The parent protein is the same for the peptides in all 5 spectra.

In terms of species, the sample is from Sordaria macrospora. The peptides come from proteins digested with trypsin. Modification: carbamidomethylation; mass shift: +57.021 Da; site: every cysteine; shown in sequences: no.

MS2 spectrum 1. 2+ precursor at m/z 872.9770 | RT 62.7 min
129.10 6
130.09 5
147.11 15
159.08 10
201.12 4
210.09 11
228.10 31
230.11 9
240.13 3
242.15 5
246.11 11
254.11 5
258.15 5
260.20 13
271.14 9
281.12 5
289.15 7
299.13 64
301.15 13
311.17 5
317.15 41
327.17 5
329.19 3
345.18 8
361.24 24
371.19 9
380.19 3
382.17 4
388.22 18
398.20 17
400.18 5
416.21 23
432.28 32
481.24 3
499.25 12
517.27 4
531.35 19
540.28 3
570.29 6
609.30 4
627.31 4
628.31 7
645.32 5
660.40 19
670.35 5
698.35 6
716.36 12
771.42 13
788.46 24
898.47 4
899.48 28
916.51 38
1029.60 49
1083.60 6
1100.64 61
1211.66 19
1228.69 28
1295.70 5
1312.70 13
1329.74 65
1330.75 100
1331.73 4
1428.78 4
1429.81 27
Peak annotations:
- y1-H2O, 129.10
- y1-NH3, 130.09
- y1, 147.11
- b2, 159.08
- int. VT, 201.12
- b3-H2O, 228.10
- int. TQ, 230.11
- int. SAV-H2O, 240.13
- int. LQ, 242.15
- b3, 246.11
- int. SAV, 258.15
- y2, 260.20
- a4, 289.15
- b4-H2O, 299.13
- int. TQA, 301.15
- b4, 317.15
- int. SSAV, 345.18
- y3, 361.24
- a5, 388.22
- b5-H2O, 398.20
- b5, 416.21
- y4, 432.28
- b6-H2O, 499.25
- b6, 517.27
- y5, 531.35
- b7-H2O, 627.31
- b7, 645.32
- y6, 660.40
- b8-H2O, 698.35
- b8, 716.36
- y7-NH3, 771.42
- y7, 788.46
- y8-NH3, 899.48
- y8, 916.51
- y9, 1029.60
- y10-NH3, 1083.60
- y10, 1100.64
- y11-NH3, 1211.66
- y11, 1228.69
- y12-NH3, 1312.70
- y12, 1329.74
- y12 isotope, 1330.75
Putative peptide: ASSAVTQALQQEVATLK (near certain, 99%)

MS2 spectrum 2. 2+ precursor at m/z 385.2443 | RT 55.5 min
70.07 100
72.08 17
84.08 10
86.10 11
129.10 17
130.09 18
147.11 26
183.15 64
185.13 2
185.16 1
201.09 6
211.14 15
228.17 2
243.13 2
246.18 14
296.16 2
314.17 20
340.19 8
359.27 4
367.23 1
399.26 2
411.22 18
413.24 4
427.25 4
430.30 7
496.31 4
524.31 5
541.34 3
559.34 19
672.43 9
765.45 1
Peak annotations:
- imm(P), 70.07
- imm(V), 72.08
- imm(K-NH3), 84.08
- imm(L/I), 86.10
- y1-H2O, 129.10
- y1-NH3, 130.09
- y1, 147.11
- a2, 183.15
- int. AL, 185.13
- int. EA, 201.09
- b2, 211.14
- y2-H2O, 228.17
- int. IE, 243.13
- y2, 246.18
- int. IEA-H2O, 296.16
- int. IEA, 314.17
- b3, 340.19
- y3, 359.27
- b4, 411.22
- int. EALV, 413.24
- int. IEAL, 427.25
- y4, 430.30
- a5, 496.31
- b5, 524.31
- y5-H2O, 541.34
- y5, 559.34
- y6, 672.43
Putative peptide: PIEALVK (near certain, 99%)

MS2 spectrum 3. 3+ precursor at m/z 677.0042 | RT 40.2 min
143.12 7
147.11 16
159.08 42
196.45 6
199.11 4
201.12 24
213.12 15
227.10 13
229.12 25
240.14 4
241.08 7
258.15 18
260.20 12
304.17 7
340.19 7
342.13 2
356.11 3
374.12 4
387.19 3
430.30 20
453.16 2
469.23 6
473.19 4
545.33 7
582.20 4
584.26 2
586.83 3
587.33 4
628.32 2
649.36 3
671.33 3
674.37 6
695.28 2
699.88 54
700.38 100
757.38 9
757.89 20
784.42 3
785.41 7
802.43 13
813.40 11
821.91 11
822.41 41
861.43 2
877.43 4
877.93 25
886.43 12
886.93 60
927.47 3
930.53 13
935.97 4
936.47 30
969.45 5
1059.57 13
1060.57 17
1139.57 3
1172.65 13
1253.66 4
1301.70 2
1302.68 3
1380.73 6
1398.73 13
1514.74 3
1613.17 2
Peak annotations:
- y1, 147.11
- b2, 159.08
- int. PE-CO, 199.11
- int. VE-CO, 201.12
- int. PE, 227.10
- int. VE, 229.12
- b3-H2O, 240.14
- b3, 258.15
- y2, 260.20
- int. PEL, 340.19
- int. EDP, 342.13
- int. EED-H2O, 356.11
- int. EED, 374.12
- b4, 387.19
- y4, 430.30
- int. PELE, 469.23
- int. VEED, 473.19
- y5, 545.33
- y10++, 586.83
- precursor-NH3+++, 671.33
- y6, 674.37
- y12++, 699.88
- y13++, 757.38
- y7-H2O, 784.42
- y7-NH3, 785.41
- y7, 802.43
- y14-NH3++, 813.40
- y14++, 821.91
- y15-H2O++, 877.43
- y15-NH3++, 877.93
- y15++, 886.43
- y16-NH3++, 927.47
- y8, 930.53
- y16++, 935.97
- y9, 1059.57
- y10, 1172.65
- y11, 1301.70
- y12-H2O, 1380.73
- y12, 1398.73
Putative peptide: SAVEEDPELEKQEDGLIK (near certain, 99%)

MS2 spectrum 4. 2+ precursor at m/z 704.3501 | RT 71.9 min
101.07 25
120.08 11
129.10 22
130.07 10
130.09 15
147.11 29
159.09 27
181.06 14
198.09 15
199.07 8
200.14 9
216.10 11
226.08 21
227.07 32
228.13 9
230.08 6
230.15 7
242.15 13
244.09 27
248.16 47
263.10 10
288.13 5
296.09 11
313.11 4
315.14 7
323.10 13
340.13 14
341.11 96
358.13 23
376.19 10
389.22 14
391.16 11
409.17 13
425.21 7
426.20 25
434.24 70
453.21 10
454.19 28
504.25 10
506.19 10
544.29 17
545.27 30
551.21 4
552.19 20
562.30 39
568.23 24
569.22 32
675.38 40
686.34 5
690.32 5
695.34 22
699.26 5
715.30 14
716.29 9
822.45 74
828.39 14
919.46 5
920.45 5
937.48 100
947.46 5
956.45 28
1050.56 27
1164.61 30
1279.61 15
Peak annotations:
- imm(F), 120.08
- y1-H2O, 129.10
- y1-NH3, 130.09
- y1, 147.11
- imm(W), 159.09
- int. NL-CO, 200.14
- a2, 216.10
- b2-H2O, 226.08
- b2-NH3, 227.07
- int. NL, 228.13
- int. DN, 230.08
- y2-H2O, 230.15
- int. LQ, 242.15
- b2, 244.09
- y2, 248.16
- int. DF, 263.10
- int. WT, 288.13
- int. QW, 315.14
- b3-H2O, 340.13
- b3-NH3, 341.11
- b3, 358.13
- int. LDF, 376.19
- int. FLQ, 389.22
- y3, 434.24
- b4-H2O, 453.21
- b4-NH3, 454.19
- int. DFLQ, 504.25
- y4-H2O, 544.29
- y4-NH3, 545.27
- y4, 562.30
- b5-H2O, 568.23
- b5-NH3, 569.22
- y5, 675.38
- precursor-H2O++, 695.34
- b6-H2O, 715.30
- b6-NH3, 716.29
- y6, 822.45
- b7-H2O, 828.39
- y7-H2O, 919.46
- y7-NH3, 920.45
- y7, 937.48
- b8-H2O, 956.45
- y8, 1050.56
- y9, 1164.61
Putative peptide: QDNLDFLQWTK (near certain, 99%)

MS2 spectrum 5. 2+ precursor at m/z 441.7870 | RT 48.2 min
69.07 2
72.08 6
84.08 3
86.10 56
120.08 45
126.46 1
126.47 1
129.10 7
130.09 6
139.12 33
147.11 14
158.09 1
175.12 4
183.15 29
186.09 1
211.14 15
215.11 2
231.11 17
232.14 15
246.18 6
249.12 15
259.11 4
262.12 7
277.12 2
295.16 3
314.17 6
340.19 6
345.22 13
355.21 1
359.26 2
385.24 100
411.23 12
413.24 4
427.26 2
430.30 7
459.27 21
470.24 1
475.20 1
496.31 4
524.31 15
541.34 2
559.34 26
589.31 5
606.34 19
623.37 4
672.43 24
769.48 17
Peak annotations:
- imm(V), 72.08
- imm(K-NH3), 84.08
- imm(L/I), 86.10
- y1-H2O, 129.10
- y1-NH3, 130.09
- y1, 147.11
- a2, 183.15
- b2, 211.14
- y2, 246.18
- int. IEA, 314.17
- int. PIE, 340.19
- y3, 359.26
- y7++, 385.24
- int. PIEA, 411.23
- int. EALV, 413.24
- int. IEAL, 427.26
- y4, 430.30
- a5, 496.31
- b5, 524.31
- y5-H2O, 541.34
- y5, 559.34
- int. PIEALV, 623.37
- y6, 672.43
- y7, 769.48
Putative peptide: IPIEALVK (near certain, 99%)

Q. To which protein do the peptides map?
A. EB1 C-terminal domain-containing protein (SMACR_06655, A0A8S8ZU95).

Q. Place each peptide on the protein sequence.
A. IPIEALVK (34-41), PIEALVK (35-41), QDNLDFLQWTK (45-55), ASSAVTQALQQEVATLK (116-132), SAVEEDPELEKQEDGLIK (158-175).

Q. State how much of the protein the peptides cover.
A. Covered residues: 54/204 (26%).